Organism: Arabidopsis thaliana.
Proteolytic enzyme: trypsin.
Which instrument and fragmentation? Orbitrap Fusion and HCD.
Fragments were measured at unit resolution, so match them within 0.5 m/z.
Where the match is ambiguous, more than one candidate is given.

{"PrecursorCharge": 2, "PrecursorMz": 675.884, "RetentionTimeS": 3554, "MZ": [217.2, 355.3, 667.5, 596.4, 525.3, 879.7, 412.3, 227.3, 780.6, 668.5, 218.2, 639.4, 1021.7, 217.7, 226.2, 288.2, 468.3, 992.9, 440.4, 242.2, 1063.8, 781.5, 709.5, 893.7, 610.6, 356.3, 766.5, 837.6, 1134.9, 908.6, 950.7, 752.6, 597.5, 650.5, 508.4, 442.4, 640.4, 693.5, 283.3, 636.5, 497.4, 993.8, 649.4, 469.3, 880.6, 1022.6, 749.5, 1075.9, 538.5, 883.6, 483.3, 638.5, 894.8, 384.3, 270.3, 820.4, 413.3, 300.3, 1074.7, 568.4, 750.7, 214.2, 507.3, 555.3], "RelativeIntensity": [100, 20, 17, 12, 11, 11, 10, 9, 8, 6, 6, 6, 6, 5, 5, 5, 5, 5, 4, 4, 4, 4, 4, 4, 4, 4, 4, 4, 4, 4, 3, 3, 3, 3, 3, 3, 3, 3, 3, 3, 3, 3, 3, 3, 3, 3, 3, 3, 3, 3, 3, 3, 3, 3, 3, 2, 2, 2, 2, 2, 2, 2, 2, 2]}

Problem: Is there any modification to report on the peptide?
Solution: No modifications to list.

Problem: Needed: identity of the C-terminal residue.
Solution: Threonine [T].

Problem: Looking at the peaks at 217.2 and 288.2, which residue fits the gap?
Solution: Gap: 71.0 | Match: alanine (A) | Residue mass: 71.0

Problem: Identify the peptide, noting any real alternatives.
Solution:
1. IIQLPQGELAAPT	99%

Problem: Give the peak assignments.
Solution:
217.2,y2
227.3,b2
270.3,y3-H2O
288.2,y3
355.3,b3
356.3,b3 M+1
440.4,a4
468.3,b4
693.5,b6
879.7,b8
880.6,b8 M+1
883.6,y9
992.9,b9
993.8,b9 M+1
1063.8,b10
1134.9,b11

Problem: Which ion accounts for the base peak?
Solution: At m/z 217.2 the ion is y2, which denotes the last 2 residues (PT), charge 1+.